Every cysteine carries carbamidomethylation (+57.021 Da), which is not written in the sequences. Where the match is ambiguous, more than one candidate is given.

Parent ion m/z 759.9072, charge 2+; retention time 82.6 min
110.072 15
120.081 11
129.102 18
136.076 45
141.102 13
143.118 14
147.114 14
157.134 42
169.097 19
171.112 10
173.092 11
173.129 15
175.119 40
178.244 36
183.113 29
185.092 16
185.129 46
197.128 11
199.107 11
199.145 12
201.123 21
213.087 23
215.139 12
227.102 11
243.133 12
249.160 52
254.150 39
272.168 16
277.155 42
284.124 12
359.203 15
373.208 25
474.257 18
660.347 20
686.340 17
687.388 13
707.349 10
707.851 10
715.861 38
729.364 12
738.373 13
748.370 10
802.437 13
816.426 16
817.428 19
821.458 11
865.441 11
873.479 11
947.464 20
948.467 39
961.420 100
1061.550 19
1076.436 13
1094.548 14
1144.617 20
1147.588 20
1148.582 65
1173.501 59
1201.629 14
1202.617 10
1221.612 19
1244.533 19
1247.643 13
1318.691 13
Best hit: VTAVSLMESQLSPR with an M+1 precursor (probable, 90%)
Molecular formula: C64H112N18O22S | Monoisotopic mass: 1516.7919 Da | Matched intensity: 26% | Precursor neutral mass: 1517.800 Da (M+1 peak) | Stretches of unproven order: V1-T2, A3-V4, S5-L6, S9-L11
Annotated peaks: 175.119 (y1), 272.168 (y2), 359.203 (y3), 687.388 (y6), 816.426 (y7), 947.464 (y8), 1147.588 (y10), 201.123 (b2), 183.113 (b2-H2O), 254.150 (b3-H2O), 173.129 (a2), 817.428 (y7 isotope), 948.467 (y8 isotope), 1148.582 (y10 isotope)

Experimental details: The sample comes from Moorella thermoacetica ATCC 39073. Sample details: strain: ATCC 39073. Enzyme: trypsin. Fragment spectra were generated by HCD and measured on Orbitrap Fusion Lumos.